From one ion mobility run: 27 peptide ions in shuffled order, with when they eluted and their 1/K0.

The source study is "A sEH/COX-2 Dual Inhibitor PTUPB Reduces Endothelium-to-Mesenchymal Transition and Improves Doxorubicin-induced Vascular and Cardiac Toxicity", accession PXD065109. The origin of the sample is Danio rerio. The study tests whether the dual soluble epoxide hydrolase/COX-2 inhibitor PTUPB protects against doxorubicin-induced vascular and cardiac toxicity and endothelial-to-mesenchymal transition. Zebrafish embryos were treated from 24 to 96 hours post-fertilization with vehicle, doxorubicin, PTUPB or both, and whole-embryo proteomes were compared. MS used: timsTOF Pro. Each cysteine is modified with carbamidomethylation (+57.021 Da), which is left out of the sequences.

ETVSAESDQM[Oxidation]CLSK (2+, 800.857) RT 23.0 min; 1/K0 = 1.000
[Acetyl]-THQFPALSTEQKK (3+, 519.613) RT 62.6 min; 1/K0 = 0.807
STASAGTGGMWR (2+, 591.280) RT 27.4 min; 1/K0 = 0.865
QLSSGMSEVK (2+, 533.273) RT 24.3 min; 1/K0 = 0.832
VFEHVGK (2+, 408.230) RT 20.7 min; 1/K0 = 0.750
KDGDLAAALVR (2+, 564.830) RT 33.2 min; 1/K0 = 0.873
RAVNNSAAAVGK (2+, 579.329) RT 17.6 min; 1/K0 = 0.849
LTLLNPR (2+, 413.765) RT 34.7 min; 1/K0 = 0.781
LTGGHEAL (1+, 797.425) RT 26.0 min; 1/K0 = 1.163
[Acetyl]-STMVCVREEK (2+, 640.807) RT 27.7 min; 1/K0 = 0.930
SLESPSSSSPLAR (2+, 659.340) RT 48.1 min; 1/K0 = 0.912
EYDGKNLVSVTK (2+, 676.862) RT 27.9 min; 1/K0 = 0.934
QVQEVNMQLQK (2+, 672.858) RT 29.2 min; 1/K0 = 0.926
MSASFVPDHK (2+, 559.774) RT 27.3 min; 1/K0 = 0.866
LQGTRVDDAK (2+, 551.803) RT 18.2 min; 1/K0 = 0.846
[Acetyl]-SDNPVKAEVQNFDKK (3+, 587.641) RT 61.9 min; 1/K0 = 0.851
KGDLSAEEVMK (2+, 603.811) RT 26.4 min; 1/K0 = 0.915
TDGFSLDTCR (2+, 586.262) RT 31.8 min; 1/K0 = 0.866
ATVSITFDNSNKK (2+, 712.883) RT 29.7 min; 1/K0 = 0.980
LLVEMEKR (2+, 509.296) RT 28.4 min; 1/K0 = 0.847
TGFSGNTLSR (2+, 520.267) RT 25.6 min; 1/K0 = 0.809
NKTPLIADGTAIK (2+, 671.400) RT 30.7 min; 1/K0 = 0.930
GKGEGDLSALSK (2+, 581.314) RT 24.3 min; 1/K0 = 0.871
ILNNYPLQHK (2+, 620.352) RT 28.3 min; 1/K0 = 0.909
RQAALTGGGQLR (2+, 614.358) RT 22.6 min; 1/K0 = 0.903
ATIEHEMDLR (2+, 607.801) RT 28.3 min; 1/K0 = 0.909
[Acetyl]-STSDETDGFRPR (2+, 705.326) RT 26.2 min; 1/K0 = 0.927